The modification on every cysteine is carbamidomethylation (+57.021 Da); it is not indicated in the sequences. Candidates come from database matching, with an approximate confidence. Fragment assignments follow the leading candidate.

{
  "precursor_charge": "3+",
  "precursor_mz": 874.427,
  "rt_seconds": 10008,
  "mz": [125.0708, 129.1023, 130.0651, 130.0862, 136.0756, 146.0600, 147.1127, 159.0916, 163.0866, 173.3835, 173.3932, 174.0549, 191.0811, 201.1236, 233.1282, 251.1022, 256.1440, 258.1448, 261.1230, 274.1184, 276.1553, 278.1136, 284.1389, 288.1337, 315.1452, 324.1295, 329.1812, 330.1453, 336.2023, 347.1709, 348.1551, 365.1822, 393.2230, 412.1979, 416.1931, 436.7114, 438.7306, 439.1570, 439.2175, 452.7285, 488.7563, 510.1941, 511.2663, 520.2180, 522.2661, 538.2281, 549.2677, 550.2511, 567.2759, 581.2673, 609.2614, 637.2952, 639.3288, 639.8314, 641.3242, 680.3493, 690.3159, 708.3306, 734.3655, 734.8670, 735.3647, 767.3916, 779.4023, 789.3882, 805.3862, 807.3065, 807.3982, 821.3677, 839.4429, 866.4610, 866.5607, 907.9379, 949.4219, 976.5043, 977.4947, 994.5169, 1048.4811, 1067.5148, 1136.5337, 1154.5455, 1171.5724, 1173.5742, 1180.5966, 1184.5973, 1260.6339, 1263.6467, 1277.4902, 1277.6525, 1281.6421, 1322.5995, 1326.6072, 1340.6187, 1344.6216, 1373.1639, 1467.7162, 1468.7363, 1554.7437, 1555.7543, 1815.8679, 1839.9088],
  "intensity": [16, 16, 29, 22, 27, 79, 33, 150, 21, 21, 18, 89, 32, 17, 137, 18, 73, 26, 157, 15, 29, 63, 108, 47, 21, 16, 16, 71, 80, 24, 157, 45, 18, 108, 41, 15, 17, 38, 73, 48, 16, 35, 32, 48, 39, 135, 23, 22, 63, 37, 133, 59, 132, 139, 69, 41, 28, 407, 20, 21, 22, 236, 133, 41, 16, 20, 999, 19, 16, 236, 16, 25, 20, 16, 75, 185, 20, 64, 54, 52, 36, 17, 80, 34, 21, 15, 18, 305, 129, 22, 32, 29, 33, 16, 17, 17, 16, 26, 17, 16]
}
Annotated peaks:
807.3982  b8
708.3306  b7
1277.6525  y10
866.4610  y7
767.3916  y6
994.5169  y8
348.1551  int(PYS)
261.1230  int(PY)
159.0916  imm(W)
639.8314  y10²⁺+i
233.1282  int(PY-CO)
538.2281  int(PYSW[+3.9949])
779.4023  a8
639.3288  y10²⁺
412.1979  int(PWQ)
284.1389  y4²⁺
336.2023  b3
1180.5966  y9
977.4947  y8-NH3
439.2175  y3
330.1453  int(PYS-H2O)
1067.5148  b10
278.1136  int(SW[+3.9949])
567.2759  y4
637.2952  b6
1136.5337  b11-H2O
1154.5455  b11
452.7285  b9²⁺
288.1337  int(W[+3.9949]P)
789.3882  b8-H2O
522.2661  b5
439.1570  int(HGED)
147.1127  y1
1344.6216  b12
511.2663  int(PWQV)
1326.6072  b12-H2O
276.1553  y2
690.3159  b7-H2O
136.0756  imm(Y)
1555.7543  y12+i
258.1448  y2-H2O
907.9379  y14²⁺
549.2677  y4-H2O
130.0862  y1-NH3
550.2511  y4-NH3
735.3647  y11²⁺+2i
1260.6339  y10-NH3
734.8670  y11²⁺+i
315.1452  int(WQ)
734.3655  y11²⁺
393.2230  b4
251.1022  int(YS)
1467.7162  y11
201.1236  int(SL)
976.5043  y8-H2O
488.7563  y8-H2O²⁺
329.1812  int(SLQ)
324.1295  int(HGE)
129.1023  y1-H2O
1554.7437  y12
Assignment: VVHGEDAVPYSW[+3.9949]PWQVSLQYEK (confidence 0.85); alternatively VVHGEDAVPYSWPW[+3.9949]QVSLQYEK (confidence 0.05)
The site of the modification is ambiguous.
Modifications: oxidation to kynurenine on W12
Chemical formula: C122H173N29O36
Calculated mass: 2620.2598 Da
Bonds covered: 18 of 21
Precursor neutral mass: 2620.259 Da
Order not shown by the fragments: V1-H3, S17-L18

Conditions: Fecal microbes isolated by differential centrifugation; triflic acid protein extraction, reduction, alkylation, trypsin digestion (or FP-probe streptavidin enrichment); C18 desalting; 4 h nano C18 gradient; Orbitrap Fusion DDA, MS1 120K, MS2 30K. The sample: organism: human gut microbiota; material: fecal microbes (stool). The proteins were cleaved with trypsin. Spectra were recorded on Orbitrap Fusion using HCD fragmentation.